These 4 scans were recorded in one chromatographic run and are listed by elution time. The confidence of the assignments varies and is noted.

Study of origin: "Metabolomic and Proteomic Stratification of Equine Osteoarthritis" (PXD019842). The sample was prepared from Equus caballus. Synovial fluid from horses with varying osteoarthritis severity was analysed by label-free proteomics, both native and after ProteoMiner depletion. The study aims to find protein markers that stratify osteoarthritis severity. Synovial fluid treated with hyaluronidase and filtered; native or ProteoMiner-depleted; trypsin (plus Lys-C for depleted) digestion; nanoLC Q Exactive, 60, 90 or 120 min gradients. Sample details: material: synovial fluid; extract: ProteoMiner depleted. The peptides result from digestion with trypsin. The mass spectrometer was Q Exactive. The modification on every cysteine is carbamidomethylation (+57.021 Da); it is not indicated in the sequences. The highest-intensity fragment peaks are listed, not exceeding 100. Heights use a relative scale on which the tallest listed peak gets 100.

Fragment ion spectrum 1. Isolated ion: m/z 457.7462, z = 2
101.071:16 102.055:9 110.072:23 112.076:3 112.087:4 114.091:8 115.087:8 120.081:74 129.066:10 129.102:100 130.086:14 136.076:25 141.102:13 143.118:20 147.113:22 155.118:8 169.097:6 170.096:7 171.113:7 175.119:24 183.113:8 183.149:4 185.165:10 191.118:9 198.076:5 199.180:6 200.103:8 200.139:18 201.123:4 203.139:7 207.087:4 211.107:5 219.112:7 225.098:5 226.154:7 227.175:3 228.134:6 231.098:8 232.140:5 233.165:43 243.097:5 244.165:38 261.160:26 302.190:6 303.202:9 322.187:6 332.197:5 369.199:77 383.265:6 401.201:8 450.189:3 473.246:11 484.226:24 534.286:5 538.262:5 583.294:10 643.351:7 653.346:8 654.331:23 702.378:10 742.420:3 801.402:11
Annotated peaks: no ion series assigned
Peptide matches: no confident match
Neutral mass: 913.478 Da

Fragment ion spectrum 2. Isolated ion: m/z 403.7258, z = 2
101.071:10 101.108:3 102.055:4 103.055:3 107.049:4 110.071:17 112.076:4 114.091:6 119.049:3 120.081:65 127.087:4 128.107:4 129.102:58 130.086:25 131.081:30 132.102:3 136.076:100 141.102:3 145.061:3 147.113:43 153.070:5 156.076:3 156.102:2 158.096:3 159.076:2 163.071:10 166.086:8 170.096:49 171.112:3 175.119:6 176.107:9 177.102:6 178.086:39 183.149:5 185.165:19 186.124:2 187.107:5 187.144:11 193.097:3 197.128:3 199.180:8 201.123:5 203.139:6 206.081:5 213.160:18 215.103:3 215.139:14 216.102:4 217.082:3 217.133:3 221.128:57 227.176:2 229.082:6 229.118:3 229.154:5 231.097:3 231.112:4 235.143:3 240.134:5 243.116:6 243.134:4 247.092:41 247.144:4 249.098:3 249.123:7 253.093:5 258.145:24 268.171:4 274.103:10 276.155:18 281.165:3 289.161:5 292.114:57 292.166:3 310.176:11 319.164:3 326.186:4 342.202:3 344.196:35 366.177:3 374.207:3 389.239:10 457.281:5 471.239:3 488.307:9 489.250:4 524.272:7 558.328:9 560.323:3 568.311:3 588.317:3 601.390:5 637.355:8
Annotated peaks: no ion series assigned
Peptide matches: not identified
Neutral mass: 805.437 Da

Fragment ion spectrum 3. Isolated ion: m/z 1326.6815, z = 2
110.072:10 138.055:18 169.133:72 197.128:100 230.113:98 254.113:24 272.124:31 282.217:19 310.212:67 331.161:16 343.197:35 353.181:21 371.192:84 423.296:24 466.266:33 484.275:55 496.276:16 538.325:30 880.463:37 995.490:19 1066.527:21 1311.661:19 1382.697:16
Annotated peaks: no ion series assigned
Peptide matches: unknown
Neutral mass: 2651.348 Da

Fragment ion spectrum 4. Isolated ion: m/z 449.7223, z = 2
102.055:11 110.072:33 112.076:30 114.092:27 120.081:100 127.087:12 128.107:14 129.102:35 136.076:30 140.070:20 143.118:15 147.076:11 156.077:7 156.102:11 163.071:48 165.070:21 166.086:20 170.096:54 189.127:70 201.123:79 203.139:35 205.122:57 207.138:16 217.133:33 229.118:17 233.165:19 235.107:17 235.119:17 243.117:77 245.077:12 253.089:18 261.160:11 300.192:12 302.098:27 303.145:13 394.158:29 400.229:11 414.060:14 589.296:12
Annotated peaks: no ion series assigned
Peptide matches: none found
Neutral mass: 897.430 Da